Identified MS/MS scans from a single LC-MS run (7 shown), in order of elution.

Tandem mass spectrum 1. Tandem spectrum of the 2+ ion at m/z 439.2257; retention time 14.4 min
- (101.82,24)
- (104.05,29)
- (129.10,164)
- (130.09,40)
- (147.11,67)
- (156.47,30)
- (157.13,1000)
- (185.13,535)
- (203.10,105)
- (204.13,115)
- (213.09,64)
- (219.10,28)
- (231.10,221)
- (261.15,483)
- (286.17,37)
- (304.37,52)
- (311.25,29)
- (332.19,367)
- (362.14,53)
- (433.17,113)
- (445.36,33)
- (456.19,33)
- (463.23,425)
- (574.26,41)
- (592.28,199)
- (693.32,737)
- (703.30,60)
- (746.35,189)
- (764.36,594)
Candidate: IATEMAGGK
How sure: very strong, 99%
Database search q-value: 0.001 | Protein: Heat shock protein 70 (PCOR1329_LOCUS53269, A0ABN9UZQ9) | Protein positions: 328-336
Identified fragments:
* 104.05 = Imm-M
* 129.10 = y1-H2O
* 130.09 = y1-NH3
* 147.11 = y1
* 157.13 = a2
* 185.13 = b2
* 203.10 = TE-CO internal
* 204.13 = y2
* 213.09 = TE-H2O internal
* 231.10 = TE internal
* 261.15 = y3
* 286.17 = b3
* 332.19 = y4
* 362.14 = TEM internal
* 433.17 = ATEM internal
* 463.23 = y5
* 574.26 = y6-H2O
* 592.28 = y6
* 693.32 = y7
* 746.35 = y8-H2O
* 764.36 = y8

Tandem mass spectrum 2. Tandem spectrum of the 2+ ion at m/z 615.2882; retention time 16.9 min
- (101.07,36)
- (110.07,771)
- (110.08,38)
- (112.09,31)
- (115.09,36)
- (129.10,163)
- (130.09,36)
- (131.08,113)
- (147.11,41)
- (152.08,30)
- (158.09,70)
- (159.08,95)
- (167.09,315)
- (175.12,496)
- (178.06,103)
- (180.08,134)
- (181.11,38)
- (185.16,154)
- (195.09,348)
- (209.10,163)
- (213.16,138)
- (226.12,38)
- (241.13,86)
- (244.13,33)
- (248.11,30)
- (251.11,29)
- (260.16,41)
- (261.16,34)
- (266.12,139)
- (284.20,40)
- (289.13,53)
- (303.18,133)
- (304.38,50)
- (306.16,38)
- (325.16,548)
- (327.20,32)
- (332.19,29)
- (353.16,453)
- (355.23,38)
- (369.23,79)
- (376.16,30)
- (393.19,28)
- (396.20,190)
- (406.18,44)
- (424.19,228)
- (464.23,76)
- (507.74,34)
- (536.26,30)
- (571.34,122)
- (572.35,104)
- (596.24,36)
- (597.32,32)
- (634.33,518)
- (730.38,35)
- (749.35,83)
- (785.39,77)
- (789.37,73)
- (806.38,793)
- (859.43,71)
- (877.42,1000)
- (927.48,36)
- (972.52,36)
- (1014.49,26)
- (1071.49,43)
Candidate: SAGHAGDGLASMR
How sure: very strong, 99%
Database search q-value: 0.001
Identified fragments:
* 110.07 = Imm-H
* 112.09 = Imm-R-NH3
* 131.08 = a2
* 158.09 = y1-NH3
* 159.08 = b2
* 167.09 = GH-CO internal
* 175.12 = y1
* 181.11 = HA-CO internal
* 195.09 = GH internal
* 209.10 = HA internal
* 266.12 = AGH internal
* 289.13 = y2-NH3
* 306.16 = y2
* 325.16 = a4
* 353.16 = b4
* 376.16 = y3-NH3
* 393.19 = y3
* 396.20 = a5
* 406.18 = b5-H2O
* 424.19 = b5
* 464.23 = y4
* 507.74 = y10^2
* 536.26 = y11^2
* 596.24 = b7
* 634.33 = y6
* 749.35 = y7
* 806.38 = y8
* 877.42 = y9
* 1014.49 = y10
* 1071.49 = y11

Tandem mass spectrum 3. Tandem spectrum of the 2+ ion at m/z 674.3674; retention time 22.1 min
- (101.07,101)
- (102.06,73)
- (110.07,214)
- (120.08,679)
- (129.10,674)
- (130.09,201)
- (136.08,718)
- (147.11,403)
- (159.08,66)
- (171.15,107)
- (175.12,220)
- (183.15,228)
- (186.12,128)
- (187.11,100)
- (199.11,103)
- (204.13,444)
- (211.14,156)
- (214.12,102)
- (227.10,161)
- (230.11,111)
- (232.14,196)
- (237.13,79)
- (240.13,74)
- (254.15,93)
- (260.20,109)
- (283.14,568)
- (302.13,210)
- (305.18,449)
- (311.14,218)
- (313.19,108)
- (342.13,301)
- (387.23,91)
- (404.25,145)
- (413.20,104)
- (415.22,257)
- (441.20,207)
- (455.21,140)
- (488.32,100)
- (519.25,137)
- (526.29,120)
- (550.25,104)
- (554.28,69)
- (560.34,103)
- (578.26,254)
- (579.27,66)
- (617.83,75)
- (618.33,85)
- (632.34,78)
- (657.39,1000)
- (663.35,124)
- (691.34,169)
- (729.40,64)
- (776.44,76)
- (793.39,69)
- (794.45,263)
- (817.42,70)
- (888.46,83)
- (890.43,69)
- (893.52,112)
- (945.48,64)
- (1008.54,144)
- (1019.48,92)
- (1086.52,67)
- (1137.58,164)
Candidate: LPEDVHPGVVTGK
How sure: very strong, 99%
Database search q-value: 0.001 | Protein: fructose-bisphosphate aldolase (PCOR1329_LOCUS15955, A0ABN9QY44) | Protein positions: 354-366
Identified fragments:
* 102.06 = Imm-E
* 110.07 = Imm-H
* 129.10 = y1-H2O
* 130.09 = y1-NH3
* 147.11 = y1
* 183.15 = a2
* 186.12 = y2-H2O
* 187.11 = y2-NH3
* 204.13 = y2
* 211.14 = b2
* 254.15 = PGV internal
* 305.18 = y3
* 342.13 = PED internal
* 387.23 = y4-NH3
* 404.25 = y4
* 441.20 = PEDV internal
* 455.21 = b4
* 526.29 = a5
* 554.28 = b5
* 560.34 = y6
* 578.26 = PEDVH internal
* 617.83 = y12^2
* 618.33 = y12^2 iso1
* 657.39 = y7
* 663.35 = a6
* 691.34 = b6
* 776.44 = y8-H2O
* 794.45 = y8
* 893.52 = y9
* 1008.54 = y10
* 1137.58 = y11

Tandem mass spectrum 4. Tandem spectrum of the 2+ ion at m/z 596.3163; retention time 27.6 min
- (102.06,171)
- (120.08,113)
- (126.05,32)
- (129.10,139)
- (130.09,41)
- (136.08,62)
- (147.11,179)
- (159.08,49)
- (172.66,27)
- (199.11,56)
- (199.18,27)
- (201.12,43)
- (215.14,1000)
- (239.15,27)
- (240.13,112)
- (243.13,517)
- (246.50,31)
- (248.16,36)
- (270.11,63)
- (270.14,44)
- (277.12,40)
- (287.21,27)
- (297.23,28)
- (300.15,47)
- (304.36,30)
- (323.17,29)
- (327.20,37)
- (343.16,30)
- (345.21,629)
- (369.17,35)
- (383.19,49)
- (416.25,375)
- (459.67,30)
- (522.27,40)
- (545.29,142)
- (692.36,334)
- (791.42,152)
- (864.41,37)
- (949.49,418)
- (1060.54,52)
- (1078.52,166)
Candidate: IEGTVFEAPTK
How sure: very strong, 99%
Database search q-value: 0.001 | Protein: Uncharacterized protein (PCOR1329_LOCUS76835, A0ABN9XHR1) | Protein positions: 89-99
Identified fragments:
* 102.06 = Imm-E
* 120.08 = Imm-F
* 129.10 = y1-H2O
* 130.09 = y1-NH3
* 147.11 = y1
* 159.08 = GT internal
* 199.11 = PT internal
* 201.12 = TV internal
* 215.14 = a2
* 243.13 = b2
* 248.16 = y2
* 277.12 = FE internal
* 300.15 = b3
* 327.20 = y3-H2O
* 345.21 = y3
* 383.19 = b4-H2O
* 416.25 = y4
* 545.29 = y5
* 692.36 = y6
* 791.42 = y7
* 949.49 = y9
* 1060.54 = y10-H2O
* 1078.52 = y10

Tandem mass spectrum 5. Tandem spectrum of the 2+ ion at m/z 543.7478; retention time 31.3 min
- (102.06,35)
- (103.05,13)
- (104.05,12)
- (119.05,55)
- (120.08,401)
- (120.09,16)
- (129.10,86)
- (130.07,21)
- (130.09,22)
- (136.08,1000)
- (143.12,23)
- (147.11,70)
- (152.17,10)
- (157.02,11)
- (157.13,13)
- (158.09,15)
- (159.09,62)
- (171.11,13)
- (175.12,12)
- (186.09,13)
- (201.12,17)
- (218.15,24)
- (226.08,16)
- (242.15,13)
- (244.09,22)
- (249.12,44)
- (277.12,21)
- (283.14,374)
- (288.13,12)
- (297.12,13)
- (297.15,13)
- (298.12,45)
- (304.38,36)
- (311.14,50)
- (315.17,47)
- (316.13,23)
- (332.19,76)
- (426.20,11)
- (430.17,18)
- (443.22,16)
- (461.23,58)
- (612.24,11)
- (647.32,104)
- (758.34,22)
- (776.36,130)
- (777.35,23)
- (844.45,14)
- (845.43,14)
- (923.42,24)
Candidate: YFEWENAK
How sure: very strong, 99%
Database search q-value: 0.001
Identified fragments:
* 102.06 = Imm-E
* 120.08 = Imm-F
* 129.10 = y1-H2O
* 130.09 = y1-NH3
* 136.08 = Imm-Y
* 147.11 = y1
* 159.09 = Imm-W
* 201.12 = y2-NH3
* 218.15 = y2
* 226.08 = EN-H2O internal
* 244.09 = EN internal
* 249.12 = FE-CO internal
* 277.12 = FE internal
* 283.14 = a2
* 298.12 = EW-H2O internal
* 311.14 = b2
* 315.17 = y3-NH3
* 316.13 = EW internal
* 332.19 = y3
* 430.17 = WEN internal
* 443.22 = y4-H2O
* 461.23 = y4
* 647.32 = y5
* 758.34 = y6-H2O
* 776.36 = y6
* 923.42 = y7

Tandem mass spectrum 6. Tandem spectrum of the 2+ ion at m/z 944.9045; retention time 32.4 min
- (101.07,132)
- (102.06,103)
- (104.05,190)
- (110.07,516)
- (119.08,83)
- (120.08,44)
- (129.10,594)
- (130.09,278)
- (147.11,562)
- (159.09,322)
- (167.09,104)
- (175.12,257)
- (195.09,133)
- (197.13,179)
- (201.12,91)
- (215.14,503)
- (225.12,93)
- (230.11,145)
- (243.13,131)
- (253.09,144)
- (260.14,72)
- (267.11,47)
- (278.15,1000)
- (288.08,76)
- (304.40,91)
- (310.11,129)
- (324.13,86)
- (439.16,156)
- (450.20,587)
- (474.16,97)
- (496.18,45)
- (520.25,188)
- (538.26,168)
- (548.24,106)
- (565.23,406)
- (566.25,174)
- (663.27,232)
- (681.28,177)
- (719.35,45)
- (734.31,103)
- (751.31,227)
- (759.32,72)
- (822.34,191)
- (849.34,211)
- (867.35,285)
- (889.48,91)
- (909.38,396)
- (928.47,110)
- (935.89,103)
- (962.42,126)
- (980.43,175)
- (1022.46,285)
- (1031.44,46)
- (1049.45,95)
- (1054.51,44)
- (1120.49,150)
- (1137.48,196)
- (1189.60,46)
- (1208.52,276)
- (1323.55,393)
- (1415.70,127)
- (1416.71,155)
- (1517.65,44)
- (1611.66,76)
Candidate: EIEGHDADISAWDGDMK
How sure: very strong, 99%
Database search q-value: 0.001 | Protein: Uncharacterized protein (PCOR1329_LOCUS75424, A0ABN9XDU6) | Protein positions: 103-119
Identified fragments:
* 102.06 = a1
* 104.05 = Imm-M
* 110.07 = Imm-H
* 129.10 = y1-H2O
* 130.09 = y1-NH3
* 147.11 = y1
* 159.09 = Imm-W
* 167.09 = GH-CO internal
* 195.09 = GH internal
* 201.12 = IS internal
* 215.14 = a2
* 225.12 = b2-H2O
* 243.13 = b2
* 253.09 = HD internal
* 260.14 = y2-H2O
* 278.15 = y2
* 288.08 = DGD internal
* 310.11 = GHD internal
* 324.13 = EGH internal
* 439.16 = EGHD internal
* 450.20 = y4
* 474.16 = WDGD internal
* 538.26 = a5
* 548.24 = b5-H2O
* 565.23 = y5
* 566.25 = b5
* 663.27 = b6-H2O
* 681.28 = b6
* 734.31 = b7-H2O
* 751.31 = y6
* 759.32 = y14^2
* 822.34 = y7
* 849.34 = b8-H2O
* 867.35 = b8
* 909.38 = y8
* 935.89 = parent-H2O^2
* 962.42 = b9-H2O
* 980.43 = b9
* 1022.46 = y9
* 1049.45 = b10-H2O
* 1120.49 = b11-H2O
* 1137.48 = y10
* 1208.52 = y11
* 1323.55 = y12
* 1517.65 = y14
* 1611.66 = b15

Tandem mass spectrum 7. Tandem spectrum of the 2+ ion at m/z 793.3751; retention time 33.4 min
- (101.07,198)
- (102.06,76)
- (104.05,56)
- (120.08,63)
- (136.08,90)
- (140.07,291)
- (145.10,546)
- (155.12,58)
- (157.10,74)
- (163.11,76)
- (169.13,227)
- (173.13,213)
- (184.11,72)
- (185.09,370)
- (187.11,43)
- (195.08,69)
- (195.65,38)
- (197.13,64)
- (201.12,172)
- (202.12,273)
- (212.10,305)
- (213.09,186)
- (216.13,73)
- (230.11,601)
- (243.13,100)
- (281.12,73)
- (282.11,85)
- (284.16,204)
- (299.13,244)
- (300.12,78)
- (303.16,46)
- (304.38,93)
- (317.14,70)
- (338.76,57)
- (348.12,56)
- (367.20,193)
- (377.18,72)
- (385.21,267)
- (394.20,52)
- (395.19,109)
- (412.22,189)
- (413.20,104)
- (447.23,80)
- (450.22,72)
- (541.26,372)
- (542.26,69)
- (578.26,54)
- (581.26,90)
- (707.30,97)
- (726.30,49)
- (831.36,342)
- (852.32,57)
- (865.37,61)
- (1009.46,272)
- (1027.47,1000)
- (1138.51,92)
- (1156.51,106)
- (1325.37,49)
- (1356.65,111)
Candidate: QTSLEPVSYM(+15.99)ESAK
How sure: strong, 90%
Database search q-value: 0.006 | Protein: Mitochondrial carrier protein (PCOR1329_LOCUS81173, A0ABN9Y2V0) | Protein positions: 228-241
Identified fragments:
* 101.07 = a1
* 102.06 = Imm-E
* 104.05 = Imm-M
* 136.08 = Imm-Y
* 169.13 = PV-CO internal
* 187.11 = VS internal
* 197.13 = PV internal
* 201.12 = y2-NH3
* 202.12 = a2
* 212.10 = b2-H2O
* 213.09 = b2-NH3
* 230.11 = b2
* 243.13 = LE internal
* 284.16 = PVS internal
* 299.13 = b3-H2O
* 300.12 = b3-NH3
* 317.14 = b3
* 412.22 = b4-H2O
* 413.20 = b4-NH3
* 447.23 = PVSY internal
* 541.26 = b5-H2O
* 581.26 = y5
* 831.36 = y7
* 1009.46 = y9-H2O
* 1027.47 = y9
* 1138.51 = y10-H2O
* 1156.51 = y10
* 1356.65 = y12

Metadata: This one is from Prorocentrum donghaiense. Trypsin digestion, Strata-X C18 desalting, high-pH reversed-phase fractionation into 10 fractions, each analysed twice by nano-LC-MS/MS on a Q Exactive HF, data-dependent top-30 acquisition, label-free. The sample: material: cells (field phytoplankton); setting: coastal sea, dinoflagellate bloom area; extract: tryptic peptides, high-pH reversed-phase fraction. Protein cleavage by trypsin. Tandem mass spectra were obtained on Q Exactive HF by means of HCD fragmentation.